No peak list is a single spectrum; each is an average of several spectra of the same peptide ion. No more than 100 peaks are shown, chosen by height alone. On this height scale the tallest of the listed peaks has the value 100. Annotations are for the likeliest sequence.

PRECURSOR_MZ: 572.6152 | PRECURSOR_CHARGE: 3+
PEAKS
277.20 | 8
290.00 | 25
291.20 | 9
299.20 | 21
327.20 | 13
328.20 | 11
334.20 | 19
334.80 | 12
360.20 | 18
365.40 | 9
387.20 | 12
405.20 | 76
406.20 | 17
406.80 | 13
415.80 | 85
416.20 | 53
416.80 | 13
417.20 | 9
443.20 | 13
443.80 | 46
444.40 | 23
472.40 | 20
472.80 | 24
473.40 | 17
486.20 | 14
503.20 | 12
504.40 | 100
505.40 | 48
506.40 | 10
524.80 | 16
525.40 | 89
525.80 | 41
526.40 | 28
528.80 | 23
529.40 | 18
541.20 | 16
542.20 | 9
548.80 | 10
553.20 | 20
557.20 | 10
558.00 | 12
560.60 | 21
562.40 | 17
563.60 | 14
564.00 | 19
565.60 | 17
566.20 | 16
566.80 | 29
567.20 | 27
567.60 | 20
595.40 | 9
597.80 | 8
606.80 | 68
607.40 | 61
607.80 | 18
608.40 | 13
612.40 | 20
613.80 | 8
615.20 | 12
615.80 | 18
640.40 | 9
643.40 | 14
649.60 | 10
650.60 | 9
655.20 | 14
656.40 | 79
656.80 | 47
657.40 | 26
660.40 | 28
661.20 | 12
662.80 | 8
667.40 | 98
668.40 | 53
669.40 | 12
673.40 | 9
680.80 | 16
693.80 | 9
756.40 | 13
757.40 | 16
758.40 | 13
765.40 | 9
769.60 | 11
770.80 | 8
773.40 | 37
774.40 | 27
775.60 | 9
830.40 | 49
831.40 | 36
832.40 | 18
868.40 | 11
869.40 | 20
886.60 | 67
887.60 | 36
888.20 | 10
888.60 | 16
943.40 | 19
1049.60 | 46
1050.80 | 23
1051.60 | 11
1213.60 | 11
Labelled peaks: 387.20: y(3)-H2O or b(7)^2; 405.20: y(3); 406.20: y(3) 13C; 415.80: y(6)^2; 443.80: b(8)^2; 472.40: y(7)^2; 504.40: y(4); 525.40: b(9)^2; 528.80: y(8)^2; 597.80: b(10)-H2O^2; 606.80: b(10)^2; 656.40: b(11)^2; 660.40: b(6); 667.40: y(5); 668.40: y(5) 13C; 765.40: y(12)^2; 773.40: b(7); 830.40: y(6); 886.60: b(8); 887.60: b(8) 13C; 1049.60: b(9)
First choice: VSMENVLIYYVDDR 99%
Molecular formula: C76H118N18O25S
Monoisotopic mass: 1714.8236 Da
Intensity explained: 43%
Cleavages seen: 7 of 13

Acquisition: Biological source: Danio rerio. The fragments were produced by CID. The fragment scans are low resolution (about ±0.5 m/z).